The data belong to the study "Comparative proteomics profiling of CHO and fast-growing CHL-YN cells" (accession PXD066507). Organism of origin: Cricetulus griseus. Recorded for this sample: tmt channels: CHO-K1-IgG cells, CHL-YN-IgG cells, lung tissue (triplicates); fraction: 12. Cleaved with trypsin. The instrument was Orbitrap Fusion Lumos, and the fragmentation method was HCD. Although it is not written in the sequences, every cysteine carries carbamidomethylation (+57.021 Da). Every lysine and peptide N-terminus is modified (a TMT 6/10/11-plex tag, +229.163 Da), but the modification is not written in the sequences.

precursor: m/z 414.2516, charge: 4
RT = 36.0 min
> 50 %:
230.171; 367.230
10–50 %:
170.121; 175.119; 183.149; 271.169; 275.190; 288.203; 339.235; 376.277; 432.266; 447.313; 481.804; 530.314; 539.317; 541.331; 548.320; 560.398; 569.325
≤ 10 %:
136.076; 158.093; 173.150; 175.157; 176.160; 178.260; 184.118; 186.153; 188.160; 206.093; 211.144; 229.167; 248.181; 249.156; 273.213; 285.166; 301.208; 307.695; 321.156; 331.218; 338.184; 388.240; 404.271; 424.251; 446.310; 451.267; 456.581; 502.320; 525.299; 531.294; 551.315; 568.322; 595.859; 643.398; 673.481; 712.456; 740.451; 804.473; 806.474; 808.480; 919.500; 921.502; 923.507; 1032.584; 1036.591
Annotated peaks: 136.08: imm Y, 158.09: y1-NH3, 175.12: y1, 184.12: b1 2+, 230.17: tag ion, 321.16: y2-NH3, 338.18: y2, 339.24: a1, 367.23: b1, 451.27: y3, 481.80: y6 2+, 530.31: y7-H2O 2+, 531.29: y4-NH3, 539.32: y7 2+, 548.32: y4, 595.86: y8 2+, 643.40: int IDGK, 740.45: int PIDGK
Candidates:
#1 HPIDGKPLYR - 99%
Molecular formula: C71[13C]8H126N18[15N]2O18
Calculated monoisotopic mass: 1652.9768 Da
Bonds covered: 8 of 9
Measured neutral mass: 1652.977 Da